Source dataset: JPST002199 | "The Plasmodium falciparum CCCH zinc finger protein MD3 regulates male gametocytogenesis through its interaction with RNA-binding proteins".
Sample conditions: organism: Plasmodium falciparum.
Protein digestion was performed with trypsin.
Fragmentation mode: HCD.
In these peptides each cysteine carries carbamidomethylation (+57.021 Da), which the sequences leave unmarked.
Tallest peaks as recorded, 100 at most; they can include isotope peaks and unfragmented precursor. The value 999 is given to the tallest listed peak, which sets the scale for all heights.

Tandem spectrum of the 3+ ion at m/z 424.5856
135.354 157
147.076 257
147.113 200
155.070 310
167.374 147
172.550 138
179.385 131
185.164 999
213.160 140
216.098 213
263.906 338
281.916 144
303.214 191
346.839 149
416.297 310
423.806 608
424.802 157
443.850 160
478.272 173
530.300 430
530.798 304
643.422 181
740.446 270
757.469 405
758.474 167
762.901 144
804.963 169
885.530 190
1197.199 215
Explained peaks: 147.113 y1, 303.214 y2, 416.297 y3, 643.422 y5, 757.469 y6, 885.530 y7, 530.300 y9^2, 213.160 b2, 740.446 y6-NH3, 478.272 y8-NH3^2, 185.164 a2, 216.098 internal SQ, 530.798 y9^2 M+1, 758.474 y6 M+1
Proposed peptide: VISSQNNILRK, 0.99
Calculated monoisotopic mass: 1270.7357 Da
Precursor mass error: -0.6 ppm
Share of listed intensity explained: 56%
Bond coverage: 7 of 10
Order taken from the database: V1-I2, N7-I8